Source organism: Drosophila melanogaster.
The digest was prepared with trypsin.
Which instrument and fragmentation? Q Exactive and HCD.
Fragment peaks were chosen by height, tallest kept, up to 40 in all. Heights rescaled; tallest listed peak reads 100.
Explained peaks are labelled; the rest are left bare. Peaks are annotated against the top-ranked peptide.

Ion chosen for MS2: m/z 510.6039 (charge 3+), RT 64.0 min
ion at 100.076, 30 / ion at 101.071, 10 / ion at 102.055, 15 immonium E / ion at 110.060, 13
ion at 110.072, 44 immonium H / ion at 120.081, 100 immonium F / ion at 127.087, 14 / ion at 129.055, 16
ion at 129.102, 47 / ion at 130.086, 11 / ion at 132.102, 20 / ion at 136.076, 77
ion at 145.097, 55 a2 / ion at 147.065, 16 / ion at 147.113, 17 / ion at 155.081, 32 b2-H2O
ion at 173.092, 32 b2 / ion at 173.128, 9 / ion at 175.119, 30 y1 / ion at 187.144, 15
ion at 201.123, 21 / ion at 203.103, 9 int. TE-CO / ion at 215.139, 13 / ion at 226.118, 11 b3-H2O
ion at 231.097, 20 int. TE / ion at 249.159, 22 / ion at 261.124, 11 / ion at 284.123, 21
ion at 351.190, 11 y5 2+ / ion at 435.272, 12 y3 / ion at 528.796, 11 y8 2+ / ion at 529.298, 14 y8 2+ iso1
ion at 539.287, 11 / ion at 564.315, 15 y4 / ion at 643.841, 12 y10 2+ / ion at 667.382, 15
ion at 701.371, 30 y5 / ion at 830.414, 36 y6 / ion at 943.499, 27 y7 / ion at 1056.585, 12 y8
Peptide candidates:
  ATATELLEHEFIR | 99%
Modified residues: none; Error: +0.9 ppm; Bond coverage: 9 of 12; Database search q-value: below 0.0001; Source protein: Serine/threonine-protein kinase hippo (hpo, Q8T0S6); Position in protein: 282-294; Organism: Drosophila melanogaster